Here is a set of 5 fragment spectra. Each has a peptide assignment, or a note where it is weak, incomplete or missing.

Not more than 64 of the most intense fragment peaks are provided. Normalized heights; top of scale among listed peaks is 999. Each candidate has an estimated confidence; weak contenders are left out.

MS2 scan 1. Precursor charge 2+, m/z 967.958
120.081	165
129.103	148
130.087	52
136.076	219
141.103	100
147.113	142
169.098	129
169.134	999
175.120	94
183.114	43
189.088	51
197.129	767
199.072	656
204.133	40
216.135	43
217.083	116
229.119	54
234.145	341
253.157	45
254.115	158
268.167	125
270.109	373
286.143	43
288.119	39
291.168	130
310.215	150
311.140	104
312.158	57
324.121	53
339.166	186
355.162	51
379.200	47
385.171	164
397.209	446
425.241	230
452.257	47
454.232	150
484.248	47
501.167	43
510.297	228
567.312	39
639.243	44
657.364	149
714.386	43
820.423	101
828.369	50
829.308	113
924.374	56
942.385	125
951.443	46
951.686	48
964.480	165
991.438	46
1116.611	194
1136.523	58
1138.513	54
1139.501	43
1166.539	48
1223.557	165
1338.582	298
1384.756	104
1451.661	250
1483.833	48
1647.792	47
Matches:
1. DTAPVLDSD[Carbamidomethyl]GSYFIYSK (70%)
Ion assignments: 120.081 is immonium F, 129.103 is y1-H2O, 130.087 is y1-NH3, 136.076 is immonium Y, 141.103 is int(AP-CO), 147.113 is y1, 169.098 is int(AP), 169.134 is int(PV-CO), 189.088 is a2, 197.129 is int(PV), 199.072 is b2-H2O, 216.135 is y2-H2O, 217.083 is b2, 229.119 is int(LD), 234.145 is y2, 268.167 is int(APV), 270.109 is b3-H2O, 288.119 is b3, 310.215 is int(PVL), 311.140 is int(YF), 379.200 is y3-H2O, 385.171 is b4, 397.209 is y3, 425.241 is int(PVLD), 484.248 is b5, 510.297 is y4, 657.364 is y5, 820.423 is y6, 964.480 is y8, 1136.523 is y9, 1223.557 is y10, 1338.582 is y11, 1451.661 is y12, 1647.792 is y14

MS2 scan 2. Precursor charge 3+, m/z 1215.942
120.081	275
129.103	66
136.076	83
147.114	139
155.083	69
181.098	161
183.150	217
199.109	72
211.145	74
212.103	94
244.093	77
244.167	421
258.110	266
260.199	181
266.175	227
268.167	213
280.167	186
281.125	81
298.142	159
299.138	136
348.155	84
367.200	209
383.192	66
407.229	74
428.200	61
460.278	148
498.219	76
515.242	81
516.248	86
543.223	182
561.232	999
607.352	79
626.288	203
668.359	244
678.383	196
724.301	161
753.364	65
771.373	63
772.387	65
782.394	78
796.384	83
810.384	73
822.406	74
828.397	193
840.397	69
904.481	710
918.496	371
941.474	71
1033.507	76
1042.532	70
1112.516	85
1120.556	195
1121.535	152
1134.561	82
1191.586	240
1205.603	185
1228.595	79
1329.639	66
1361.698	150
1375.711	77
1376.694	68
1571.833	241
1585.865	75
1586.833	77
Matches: no confident match

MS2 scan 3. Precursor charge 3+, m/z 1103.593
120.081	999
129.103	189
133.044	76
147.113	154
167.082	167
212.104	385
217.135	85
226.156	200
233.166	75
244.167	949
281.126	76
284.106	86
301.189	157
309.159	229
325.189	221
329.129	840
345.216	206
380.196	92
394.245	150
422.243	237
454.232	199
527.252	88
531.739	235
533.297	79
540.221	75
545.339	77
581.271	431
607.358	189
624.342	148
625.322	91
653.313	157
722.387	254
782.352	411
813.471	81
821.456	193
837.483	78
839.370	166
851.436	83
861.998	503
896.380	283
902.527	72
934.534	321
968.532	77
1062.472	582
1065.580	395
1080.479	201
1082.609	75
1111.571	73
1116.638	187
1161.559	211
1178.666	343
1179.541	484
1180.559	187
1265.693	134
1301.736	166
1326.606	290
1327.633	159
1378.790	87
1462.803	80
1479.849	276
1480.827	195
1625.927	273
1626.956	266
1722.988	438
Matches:
1. C[Carbamidomethyl]PAPNLEGGPSVFIFPPNIK[Carbamidomethyl]DVLMISLTPK (70%)
Ion assignments: 120.081 is immonium F, 129.103 is y1-H2O, 133.044 is a1, 147.113 is y1, 212.104 is int(PN), 226.156 is y2-H2O, 244.167 is y2, 309.159 is int(PPN), 325.189 is int(PNL), 329.129 is b3, 345.216 is y3, 380.196 is int(PAPN), 422.243 is int(PPNI), 454.232 is int(PNLE), 540.221 is b5, 545.339 is y5, 607.358 is int(PPNIK[Carbamidomethyl]), 653.313 is b6, 722.387 is int(PPNIK[Carbamidomethyl]D), 782.352 is b7, 813.471 is y14++, 839.370 is b8, 861.998 is y15++, 896.380 is b9, 902.527 is y8, 1062.472 is b11-H2O, 1080.479 is b11, 1116.638 is y10, 1179.541 is b12, 1301.736 is y11, 1326.606 is b13, 1625.927 is y14, 1722.988 is y15

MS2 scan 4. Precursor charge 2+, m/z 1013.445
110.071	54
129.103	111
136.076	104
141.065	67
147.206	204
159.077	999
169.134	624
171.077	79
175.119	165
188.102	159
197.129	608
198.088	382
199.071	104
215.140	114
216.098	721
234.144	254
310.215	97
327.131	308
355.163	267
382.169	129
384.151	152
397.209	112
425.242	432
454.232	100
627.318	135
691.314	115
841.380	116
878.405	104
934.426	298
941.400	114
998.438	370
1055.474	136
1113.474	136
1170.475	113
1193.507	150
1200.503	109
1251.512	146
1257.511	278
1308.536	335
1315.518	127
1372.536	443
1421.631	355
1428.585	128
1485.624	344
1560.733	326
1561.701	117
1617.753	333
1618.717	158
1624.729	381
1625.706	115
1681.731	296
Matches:
1. NTEPVLDSD[Carbamidomethyl]GSYFM[Oxidation]YSK (70%)
Ion assignments: 129.103 is y1-H2O, 136.076 is immonium Y, 188.102 is a2, 198.088 is b2-H2O, 199.071 is b2-NH3, 216.098 is b2, 234.144 is y2, 310.215 is int(PVL), 327.131 is b3-H2O, 397.209 is y3, 425.242 is int(PVLD), 627.318 is y5-CH4SO, 691.314 is y5, 841.380 is y14++, 934.426 is y8-CH4SO, 941.400 is y7, 998.438 is y8, 1170.475 is y9, 1193.507 is y10-CH4SO, 1257.511 is y10, 1308.536 is y11-CH4SO, 1372.536 is y11, 1421.631 is y12-CH4SO, 1485.624 is y12, 1617.753 is y14-CH4SO, 1681.731 is y14

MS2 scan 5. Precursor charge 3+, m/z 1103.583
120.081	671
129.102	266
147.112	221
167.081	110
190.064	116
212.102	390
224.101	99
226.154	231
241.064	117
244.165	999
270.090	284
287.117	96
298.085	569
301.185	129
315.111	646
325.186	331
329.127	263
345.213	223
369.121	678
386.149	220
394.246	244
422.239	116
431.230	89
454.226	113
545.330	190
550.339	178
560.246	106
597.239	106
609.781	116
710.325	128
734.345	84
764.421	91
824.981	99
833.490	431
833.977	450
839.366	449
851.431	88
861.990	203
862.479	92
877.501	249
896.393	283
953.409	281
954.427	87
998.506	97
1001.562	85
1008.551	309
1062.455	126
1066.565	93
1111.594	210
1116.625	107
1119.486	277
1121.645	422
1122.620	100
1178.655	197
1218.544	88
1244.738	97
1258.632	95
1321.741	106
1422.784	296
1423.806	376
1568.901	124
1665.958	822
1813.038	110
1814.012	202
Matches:
1. [Carbamidomethyl]-C[Carbamidomethyl]PAPNLEGGPSVFIFPPNIKDVLMISLTPK (75%)
Ion assignments: 120.081 is immonium F, 129.102 is y1-H2O, 147.112 is y1, 190.064 is a1, 212.102 is int(PN), 226.154 is y2-H2O, 244.165 is y2, 287.117 is a2, 315.111 is b2, 325.186 is int(PNL), 345.213 is y3, 386.149 is b3, 422.239 is int(PPNI), 431.230 is int(PSVF), 454.226 is int(PNLE), 545.330 is y5, 597.239 is b5, 710.325 is b6, 824.981 is y15-NH3++, 833.490 is y15++, 839.366 is b7, 896.393 is b8, 953.409 is b9, 1116.625 is y10, 1119.486 is b11-H2O, 1121.645 is y20-NH3++, 1178.655 is y21++, 1218.544 is b12-H2O, 1244.738 is y11, 1568.901 is y14, 1665.958 is y15, 1813.038 is y16

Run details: enzyme=trypsin. Fragmentation: HCD; instrument: Orbitrap Fusion Lumos.